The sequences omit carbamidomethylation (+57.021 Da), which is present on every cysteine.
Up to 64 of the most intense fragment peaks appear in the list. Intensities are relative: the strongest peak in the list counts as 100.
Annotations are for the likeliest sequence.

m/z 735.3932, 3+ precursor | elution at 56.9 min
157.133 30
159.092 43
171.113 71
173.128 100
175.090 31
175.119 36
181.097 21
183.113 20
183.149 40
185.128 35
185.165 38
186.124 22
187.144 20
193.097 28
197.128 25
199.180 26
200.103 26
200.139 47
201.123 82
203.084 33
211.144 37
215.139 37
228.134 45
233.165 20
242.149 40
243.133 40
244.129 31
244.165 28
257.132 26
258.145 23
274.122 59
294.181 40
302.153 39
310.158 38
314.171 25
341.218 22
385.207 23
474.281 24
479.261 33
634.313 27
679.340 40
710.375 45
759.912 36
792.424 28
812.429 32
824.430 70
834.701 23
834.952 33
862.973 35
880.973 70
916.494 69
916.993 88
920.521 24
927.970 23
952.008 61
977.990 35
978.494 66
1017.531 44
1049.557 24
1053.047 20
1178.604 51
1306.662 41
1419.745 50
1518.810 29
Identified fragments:
294.181	y2
183.113	y3^2+
479.261	y4
679.340	y6
792.424	y7
920.521	y8
1049.557	y9
1178.604	y10
1306.662	y11
1419.745	y12
710.375	y12^2+
1518.810	y13
759.912	y13^2+
824.430	y14^2+
880.973	y15^2+
916.494	y16^2+
952.008	y17^2+
1017.531	y18^2+
1053.047	y19^2+
171.113	b2
302.153	b3
274.122	int(AMA)
314.171	int(ALE)
341.218	int(VLQ)
385.207	int(AALE)
916.993	y16^2+ isotope
Candidates, best first:
1. VAMAALEVLQEEKLAENAFK 0.99
PTMs: none
Elemental formula: C98H162N24O31S
Calculated mass: 2203.1559 Da
Error: +0.9 ppm
Source protein: Ornithine aminotransferase, mitochondrial (Oat, Q9VW26)
Protein positions: 326-345
Precursor neutral mass: 2203.158 Da

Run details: Origin (species): Drosophila melanogaster. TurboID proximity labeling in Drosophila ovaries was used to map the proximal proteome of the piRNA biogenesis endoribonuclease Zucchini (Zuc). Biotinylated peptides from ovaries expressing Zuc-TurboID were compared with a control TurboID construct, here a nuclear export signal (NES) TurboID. Sample conditions: material: ovary; genotype: transgenic Zucchini-TurboID; treatment: bait: Zucchini-TurboID; extract: streptavidin-enriched biotinylated peptides. Cleaved with trypsin. Spectra were recorded on Orbitrap Eclipse using HCD fragmentation.